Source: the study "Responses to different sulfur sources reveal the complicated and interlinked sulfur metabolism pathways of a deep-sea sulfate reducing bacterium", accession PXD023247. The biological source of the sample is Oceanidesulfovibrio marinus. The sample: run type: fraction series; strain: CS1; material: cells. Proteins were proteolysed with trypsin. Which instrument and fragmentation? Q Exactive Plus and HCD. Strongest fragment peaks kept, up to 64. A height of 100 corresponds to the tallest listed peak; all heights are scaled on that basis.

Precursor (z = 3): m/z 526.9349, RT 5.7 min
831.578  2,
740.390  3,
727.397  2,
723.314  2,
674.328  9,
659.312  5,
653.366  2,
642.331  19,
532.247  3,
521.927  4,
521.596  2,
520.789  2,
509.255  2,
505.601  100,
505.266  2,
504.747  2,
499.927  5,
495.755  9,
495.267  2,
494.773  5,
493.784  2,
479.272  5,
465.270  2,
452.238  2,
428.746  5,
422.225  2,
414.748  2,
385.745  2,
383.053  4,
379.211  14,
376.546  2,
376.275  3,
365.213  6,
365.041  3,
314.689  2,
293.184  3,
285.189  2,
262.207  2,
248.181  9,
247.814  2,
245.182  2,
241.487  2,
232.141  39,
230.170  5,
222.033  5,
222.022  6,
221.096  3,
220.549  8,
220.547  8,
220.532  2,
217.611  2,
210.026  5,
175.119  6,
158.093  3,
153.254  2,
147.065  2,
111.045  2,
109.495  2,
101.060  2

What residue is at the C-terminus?
R, arginine.

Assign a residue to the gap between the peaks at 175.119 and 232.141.
Gap: 57.022 | Match: glycine (G) | Residue mass: 57.021

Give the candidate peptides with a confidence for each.
(+229.16)-RAGNEVTM(+15.99)QDGR, probability 98%

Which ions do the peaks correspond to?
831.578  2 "none",
740.390  3 "b5-NH3+",
727.397  2 "none",
723.314  2 "y6+",
674.328  9 "b10++",
659.312  5 "y6-CH4SO+",
653.366  2 "none",
642.331  19 "none",
532.247  3 "none",
521.927  4 "none",
521.596  2 "none",
520.789  2 "none",
509.255  2 "none",
505.601  100 "precursor-CH4SO+++",
505.266  2 "none",
504.747  2 "none",
499.927  5 "none",
495.755  9 "none",
495.267  2 "none",
494.773  5 "none",
493.784  2 "none",
479.272  5 "b7++",
465.270  2 "none",
452.238  2 "none",
428.746  5 "b6++",
422.225  2 "none",
414.748  2 "none",
385.745  2 "none",
383.053  4 "none",
379.211  14 "b5++",
376.546  2 "none",
376.275  3 "none",
365.213  6 "none",
365.041  3 "none",
314.689  2 "b4++",
293.184  3 "none",
285.189  2 "none",
262.207  2 "none",
248.181  9 "none",
247.814  2 "none",
245.182  2 "none",
241.487  2 "none",
232.141  39 "y2+",
230.170  5 "whole tag",
222.033  5 "none",
222.022  6 "none",
221.096  3 "none",
220.549  8 "none",
220.547  8 "none",
220.532  2 "none",
217.611  2 "none",
210.026  5 "none",
175.119  6 "y1+",
158.093  3 "y1-NH3+",
153.254  2 "none",
147.065  2 "none",
111.045  2 "none",
109.495  2 "none",
101.060  2 "none"

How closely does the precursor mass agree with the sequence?
The error is +2.9 ppm, given a calculated m/z of 526.9334.

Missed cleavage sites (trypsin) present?
The count is 1, after R1.